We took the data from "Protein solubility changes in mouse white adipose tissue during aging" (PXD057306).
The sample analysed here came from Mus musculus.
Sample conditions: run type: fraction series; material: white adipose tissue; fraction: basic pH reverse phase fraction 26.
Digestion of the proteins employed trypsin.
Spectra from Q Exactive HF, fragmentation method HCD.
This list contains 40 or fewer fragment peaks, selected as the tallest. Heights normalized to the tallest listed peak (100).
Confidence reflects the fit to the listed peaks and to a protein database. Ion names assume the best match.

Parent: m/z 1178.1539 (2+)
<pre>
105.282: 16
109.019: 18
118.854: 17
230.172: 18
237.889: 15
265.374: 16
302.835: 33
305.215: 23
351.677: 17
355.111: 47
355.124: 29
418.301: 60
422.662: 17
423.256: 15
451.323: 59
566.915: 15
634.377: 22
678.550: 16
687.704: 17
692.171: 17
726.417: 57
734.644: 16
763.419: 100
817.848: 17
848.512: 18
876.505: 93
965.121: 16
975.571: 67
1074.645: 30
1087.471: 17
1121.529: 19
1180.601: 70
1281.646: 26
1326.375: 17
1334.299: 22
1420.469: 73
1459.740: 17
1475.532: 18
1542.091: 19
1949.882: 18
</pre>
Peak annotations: 451.323 [y1+], 726.417 [y4+], 1180.601 [y8+], 1281.646 [y9+], 418.301 [b1+], 634.377 [b3+], 763.419 [b4+], 876.505 [b5+], 975.571 [b6+], 1074.645 [b7+], 848.512 [a5+], 305.215 [cleaved tag]
Best hit: (+304.21)-LSEEIVVTPNQDSGMK(+304.21)
Est. probability: 99%
Calculated monoisotopic mass: 2354.2649 Da
Mass error: +12.0 ppm
Intensity explained: 51%
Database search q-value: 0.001
Protein's organism: Mus musculus
Order not fixed by the main ion series: S2-E3, P9-D12, S13-M15